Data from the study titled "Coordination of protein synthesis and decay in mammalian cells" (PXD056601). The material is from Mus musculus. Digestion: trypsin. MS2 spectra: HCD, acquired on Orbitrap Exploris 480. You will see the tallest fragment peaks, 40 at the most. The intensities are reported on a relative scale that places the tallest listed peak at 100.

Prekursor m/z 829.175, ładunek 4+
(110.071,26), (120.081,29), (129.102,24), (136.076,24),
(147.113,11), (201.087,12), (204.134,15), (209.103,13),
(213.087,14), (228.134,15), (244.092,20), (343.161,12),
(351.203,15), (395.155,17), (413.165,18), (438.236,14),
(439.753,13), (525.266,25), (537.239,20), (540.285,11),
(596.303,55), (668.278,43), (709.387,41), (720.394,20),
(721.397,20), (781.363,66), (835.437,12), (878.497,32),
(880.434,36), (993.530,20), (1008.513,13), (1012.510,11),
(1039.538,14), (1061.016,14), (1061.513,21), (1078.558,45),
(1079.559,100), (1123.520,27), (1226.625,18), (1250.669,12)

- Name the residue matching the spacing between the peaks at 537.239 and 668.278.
  Difference 131.039, in line with methionine (M) (residue mass 131.040).

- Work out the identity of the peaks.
  147.113 -> y(1) +K; 204.134 -> y(2) +G; 351.203 -> y(3) +F; 438.236 -> y(4) +S; 525.266 -> y(5) +S; 596.303 -> y(6) +A; 709.387 -> y(7) +I; 993.530 -> y(10) +GNL; 1250.669 -> y(13) +GLS; 1039.538 -> y(21)++; 209.103 -> b(2) +HA; 537.239 -> b(5) +NVD; 668.278 -> b(6) +M; 781.363 -> b(7) +L; 880.434 -> b(8) +V; 1123.520 -> b(10) +QD; 1061.016 -> b(20)++; 129.102 -> y(1)-H2O; 228.134 -> int. VQ; 244.092 -> int. QD; 343.161 -> int. VQD; 110.071 -> H immonium; 120.081 -> F immonium; 136.076 -> Y immonium; 1061.513 -> b(20)++ 13C

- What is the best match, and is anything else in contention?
  HANVDMLVQDIYGGAHQTLGLSGNLIASSFGK
Reliability: 0.90
Lower-ranked matches: none in contention

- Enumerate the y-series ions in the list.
  y1, y2, y3, y4, y5, y6, y7, y10, y13 and y21.